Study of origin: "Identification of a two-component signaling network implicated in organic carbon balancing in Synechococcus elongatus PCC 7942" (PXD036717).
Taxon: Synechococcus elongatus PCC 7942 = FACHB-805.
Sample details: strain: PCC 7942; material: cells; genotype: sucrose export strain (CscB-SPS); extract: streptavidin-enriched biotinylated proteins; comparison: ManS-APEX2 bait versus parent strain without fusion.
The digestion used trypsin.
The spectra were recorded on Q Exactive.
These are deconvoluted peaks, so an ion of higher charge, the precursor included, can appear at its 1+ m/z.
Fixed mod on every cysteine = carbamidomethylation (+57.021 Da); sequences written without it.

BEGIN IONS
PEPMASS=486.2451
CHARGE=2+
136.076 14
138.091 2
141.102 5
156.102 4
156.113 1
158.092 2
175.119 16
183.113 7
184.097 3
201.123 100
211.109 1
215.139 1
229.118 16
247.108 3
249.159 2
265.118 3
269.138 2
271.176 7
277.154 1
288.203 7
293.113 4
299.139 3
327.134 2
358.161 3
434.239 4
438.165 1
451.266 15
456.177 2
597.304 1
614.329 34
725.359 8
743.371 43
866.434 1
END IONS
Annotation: 175.119 (y(1) +R), 288.203 (y(2) +L), 451.266 (y(3) +Y), 614.329 (y(4) +Y), 743.371 (y(5) +E), 229.118 (b(2) +DL), 358.161 (b(3) +E), 158.092 (y(1)-17), 271.176 (y(2)-17), 434.239 (y(3)-17), 597.304 (y(4)-17), 725.359 (y(5)-18), 211.109 (b(2)-18), 201.123 (a(2)), 249.159 (int YL-28), 265.118 (int EY-28), 277.154 (int YL), 293.113 (int EY), 299.139 (int YY-28), 327.134 (int YY), 438.165 (int EYY-18), 456.177 (int EYY), 136.076 (Y immonium)
First choice: DLEYYLR
Probability: 0.99
Modified residues: none | Calculated mass: 970.4760 Da | Error: -0.4 ppm | Explained intensity: 91% | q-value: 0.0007 | From protein: Allophycocyanin beta chain (apcB, P06113) | Location: 84-90 | Observed mass: 970.476 Da